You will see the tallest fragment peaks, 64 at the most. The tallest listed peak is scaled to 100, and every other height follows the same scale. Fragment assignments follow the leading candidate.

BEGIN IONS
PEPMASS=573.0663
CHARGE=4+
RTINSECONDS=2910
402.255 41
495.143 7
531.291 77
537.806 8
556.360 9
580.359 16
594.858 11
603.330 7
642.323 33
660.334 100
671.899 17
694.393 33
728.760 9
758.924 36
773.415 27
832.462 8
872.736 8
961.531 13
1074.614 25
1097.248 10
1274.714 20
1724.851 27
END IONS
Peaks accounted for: y4 (531.291); b9^2 (537.806); y5-H2O (642.323); y5 (660.334); b12^2 (694.393); b13^2 (758.924); y6 (773.415); b8 (961.531); b9 (1074.614)
Assignment: IDAKKYIELLEAEIEELNR - fairly high
Modifications: none
Calculated monoisotopic mass: 2288.2264 Da
Precursor error: +4.2 ppm
Matched intensity: 65%
Cleavages seen: 6 of 18
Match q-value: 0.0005
Measured neutral mass: 2288.236 Da
Residues whose order the peaks leave open: I1-E8, L10-A12, E16-R19

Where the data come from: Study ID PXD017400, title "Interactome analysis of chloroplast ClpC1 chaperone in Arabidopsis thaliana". Sampled organism(s): Arabidopsis thaliana. Proteolysis: trypsin. Spectra from Q Exactive.